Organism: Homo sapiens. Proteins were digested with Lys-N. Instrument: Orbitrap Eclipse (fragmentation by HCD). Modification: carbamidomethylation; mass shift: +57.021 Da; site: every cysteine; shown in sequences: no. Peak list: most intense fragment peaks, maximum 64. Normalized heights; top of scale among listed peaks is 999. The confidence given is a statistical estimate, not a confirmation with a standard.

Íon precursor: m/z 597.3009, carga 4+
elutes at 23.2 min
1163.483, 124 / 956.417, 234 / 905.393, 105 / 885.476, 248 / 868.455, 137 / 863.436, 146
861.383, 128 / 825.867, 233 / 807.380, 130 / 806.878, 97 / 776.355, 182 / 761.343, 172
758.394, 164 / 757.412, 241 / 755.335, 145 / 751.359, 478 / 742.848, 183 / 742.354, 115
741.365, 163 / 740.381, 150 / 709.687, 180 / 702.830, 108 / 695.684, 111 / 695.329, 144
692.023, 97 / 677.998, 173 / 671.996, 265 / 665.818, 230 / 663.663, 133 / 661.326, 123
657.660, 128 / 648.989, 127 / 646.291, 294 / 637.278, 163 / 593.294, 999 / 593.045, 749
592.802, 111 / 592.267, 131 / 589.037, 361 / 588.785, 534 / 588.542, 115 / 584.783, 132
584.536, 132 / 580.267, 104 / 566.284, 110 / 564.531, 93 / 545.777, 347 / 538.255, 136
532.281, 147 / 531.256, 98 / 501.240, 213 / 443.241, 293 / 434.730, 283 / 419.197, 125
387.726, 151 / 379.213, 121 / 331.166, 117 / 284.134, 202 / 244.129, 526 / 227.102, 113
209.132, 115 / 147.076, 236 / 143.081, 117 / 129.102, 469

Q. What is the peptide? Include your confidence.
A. KERITEQPLKEEEDEDRKN
Conf.: very strong, 99%

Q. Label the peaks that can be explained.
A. 209.132 y3^2+, 244.129 y2-NH3, 331.166 y5^2+, 379.213 b6^2+, 434.730 b7-NH3^2+, 443.241 b7^2+, 501.240 y12^3+, 532.281 y4, 592.802 parent-H2O^4+, 593.045 parent-NH3^4+, 593.294 parent-NH3^4+ isotope, 637.278 y10-H2O^2+, 646.291 y10^2+, 661.326 y5, 702.830 y11^2+, 742.354 y12-H2O^2+, 742.848 y12-NH3^2+, 751.359 y12^2+, 757.412 b6, 776.355 y6, 806.878 y13-NH3^2+, 807.380 y13-NH3^2+ isotope, 863.436 b14^2+, 868.455 b7-NH3, 885.476 b7, 905.393 y7, 1163.483 y9